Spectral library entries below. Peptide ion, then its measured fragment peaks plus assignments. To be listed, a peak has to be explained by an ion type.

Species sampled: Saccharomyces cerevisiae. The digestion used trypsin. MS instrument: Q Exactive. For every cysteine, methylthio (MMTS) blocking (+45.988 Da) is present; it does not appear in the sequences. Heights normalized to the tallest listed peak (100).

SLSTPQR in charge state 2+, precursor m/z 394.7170
173.1277 Th / 100 = a2, 588.3068 Th / 54 = y5, 86.0966 Th / 43 = imm. L/I, 201.1224 Th / 28 = b2, 70.0655 Th / 19 = imm. P, 400.2285 Th / 18 = y3, 175.1181 Th / 13 = y1, 74.0603 Th / 9 = imm. T
60.0450 Th / 7 = a1, 383.2020 Th / 7 = y3-NH3, 501.2730 Th / 6 = y4, 84.0446 Th / 6 = imm. Q-NH3, 158.0913 Th / 5 = y1-NH3, 101.0707 Th / 4 = imm. Q, 226.1174 Th / 3 = internal-PQ, 157.1078 Th / 3 = y1-H2O
112.0864 Th / 2 = imm. R-NH3, 270.1432 Th / 2 = b3-H2O
Confidence in the match: 0.95

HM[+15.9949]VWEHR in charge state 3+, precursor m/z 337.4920
110.0713 Th / 100 = imm. H, 72.0812 Th / 72 = imm. V, 175.1186 Th / 60 = y1, 312.1770 Th / 46 = y2, 159.0909 Th / 44 = imm. W, 84.0447 Th / 41 = imm. E-H2O, 102.0550 Th / 36 = imm. E, 441.2205 Th / 26 = y3
320.1707 Th / 21 = b3-CH4SO, 221.1021 Th / 19 = b2-CH4SO, 627.2972 Th / 15 = y4, 423.2086 Th / 15 = y3-H2O, 316.1594 Th / 14 = precursor-CH4SO(3+), 285.1001 Th / 13 = b2, 156.5921 Th / 12 = y2(2+), 112.0870 Th / 10 = imm. R-NH3
158.0918 Th / 7 = y1-NH3, 384.1700 Th / 7 = b3, 212.1071 Th / 4 = y3-H2O(2+), 314.1533 Th / 4 = y4(2+)
Confidence in the match: 0.99

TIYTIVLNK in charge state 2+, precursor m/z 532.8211
187.1439 Th / 100 = a2, 86.0969 Th / 36 = imm. L/I, 136.0756 Th / 25 = imm. Y, 850.5005 Th / 23 = y7, 215.1389 Th / 20 = b2, 261.1551 Th / 11 = y2, 129.1021 Th / 11 = y1-H2O, 360.1920 Th / 10 = b3-H2O
374.2392 Th / 10 = y3, 84.0812 Th / 9 = imm. K-NH3, 687.4415 Th / 8 = y6, 473.3097 Th / 8 = y4, 586.3908 Th / 7 = y5, 378.2024 Th / 7 = b3, 477.2700 Th / 6 = internal-YTIV, 74.0607 Th / 5 = a1
147.1126 Th / 4 = y1, 265.1178 Th / 4 = internal-YT, 213.1596 Th / 4 = internal-IV, 185.1642 Th / 3 = internal-IV-CO, 237.1227 Th / 3 = internal-YT-CO, 314.2065 Th / 3 = internal-TIV, 130.0862 Th / 3 = y1-NH3, 357.2101 Th / 2 = y3-NH3
87.0558 Th / 1 = imm. N, 244.1284 Th / 1 = y2-NH3, 247.1070 Th / 1 = internal-YT-H2O, 832.4893 Th / 1 = y7-H2O, 327.2010 Th / 1 = internal-VLN
Confidence in the match: 0.99